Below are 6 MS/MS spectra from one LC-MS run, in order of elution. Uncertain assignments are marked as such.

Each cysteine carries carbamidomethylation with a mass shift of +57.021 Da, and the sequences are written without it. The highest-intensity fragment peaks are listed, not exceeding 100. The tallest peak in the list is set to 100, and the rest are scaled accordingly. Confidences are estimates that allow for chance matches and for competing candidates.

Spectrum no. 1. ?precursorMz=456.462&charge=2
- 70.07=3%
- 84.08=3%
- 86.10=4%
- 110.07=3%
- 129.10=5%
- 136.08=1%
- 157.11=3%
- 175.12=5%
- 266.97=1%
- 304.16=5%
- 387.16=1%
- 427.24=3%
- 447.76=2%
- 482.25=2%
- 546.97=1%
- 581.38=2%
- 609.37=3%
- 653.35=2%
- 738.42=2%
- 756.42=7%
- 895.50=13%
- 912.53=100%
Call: not identified

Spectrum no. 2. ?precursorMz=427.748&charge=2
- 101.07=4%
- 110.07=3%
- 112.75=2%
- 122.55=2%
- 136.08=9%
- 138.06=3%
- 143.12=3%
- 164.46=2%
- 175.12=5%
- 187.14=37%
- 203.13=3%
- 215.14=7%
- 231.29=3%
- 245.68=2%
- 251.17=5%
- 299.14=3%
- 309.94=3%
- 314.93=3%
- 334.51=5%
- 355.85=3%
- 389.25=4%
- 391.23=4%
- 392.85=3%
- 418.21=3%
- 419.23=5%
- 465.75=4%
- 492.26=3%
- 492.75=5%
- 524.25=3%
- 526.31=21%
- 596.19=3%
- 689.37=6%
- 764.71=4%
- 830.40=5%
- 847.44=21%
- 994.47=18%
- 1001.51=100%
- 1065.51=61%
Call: not identified

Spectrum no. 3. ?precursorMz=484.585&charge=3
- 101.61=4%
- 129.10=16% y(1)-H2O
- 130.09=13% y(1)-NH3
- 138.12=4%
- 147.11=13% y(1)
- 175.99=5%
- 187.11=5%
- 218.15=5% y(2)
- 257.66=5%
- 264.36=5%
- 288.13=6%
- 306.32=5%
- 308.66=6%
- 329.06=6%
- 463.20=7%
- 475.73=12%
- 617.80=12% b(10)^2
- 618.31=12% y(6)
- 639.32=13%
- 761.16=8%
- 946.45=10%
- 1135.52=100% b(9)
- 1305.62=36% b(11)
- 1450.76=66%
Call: NFYRPRDADVAK
Reliability: more likely than not, 80%

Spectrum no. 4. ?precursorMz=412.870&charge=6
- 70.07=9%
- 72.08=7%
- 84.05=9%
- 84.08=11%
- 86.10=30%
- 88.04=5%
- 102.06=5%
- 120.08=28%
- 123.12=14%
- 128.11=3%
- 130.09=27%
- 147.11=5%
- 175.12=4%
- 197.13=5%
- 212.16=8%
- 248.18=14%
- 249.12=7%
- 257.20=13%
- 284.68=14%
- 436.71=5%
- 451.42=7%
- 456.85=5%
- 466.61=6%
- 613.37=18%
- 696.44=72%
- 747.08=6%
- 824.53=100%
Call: unknown

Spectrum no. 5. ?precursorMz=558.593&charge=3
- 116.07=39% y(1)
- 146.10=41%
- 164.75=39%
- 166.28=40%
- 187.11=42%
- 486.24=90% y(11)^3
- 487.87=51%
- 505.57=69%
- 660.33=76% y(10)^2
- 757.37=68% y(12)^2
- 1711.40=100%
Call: CGHDQFQRRPFEP
Reliability: more likely than not, 80%

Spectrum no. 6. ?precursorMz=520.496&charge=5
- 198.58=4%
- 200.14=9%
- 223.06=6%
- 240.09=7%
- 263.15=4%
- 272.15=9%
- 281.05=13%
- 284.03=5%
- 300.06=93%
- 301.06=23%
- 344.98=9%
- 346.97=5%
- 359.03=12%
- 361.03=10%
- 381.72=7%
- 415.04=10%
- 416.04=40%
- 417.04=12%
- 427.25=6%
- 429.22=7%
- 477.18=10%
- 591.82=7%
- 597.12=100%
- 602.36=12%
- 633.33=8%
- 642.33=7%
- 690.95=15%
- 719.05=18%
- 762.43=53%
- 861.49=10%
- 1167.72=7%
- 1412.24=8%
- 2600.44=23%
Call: not identified

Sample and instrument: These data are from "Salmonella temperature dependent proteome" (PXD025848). The material is from Salmonella enterica subsp. enterica serovar Typhimurium str. 14028S. Experimental condition: strain: 14028s (NCTC 12023); genotype: wild type; material: whole cell lysate; treatment: growth temperature 20 °C; medium: LB medium. The digestion used trypsin. Which instrument? Q Exactive.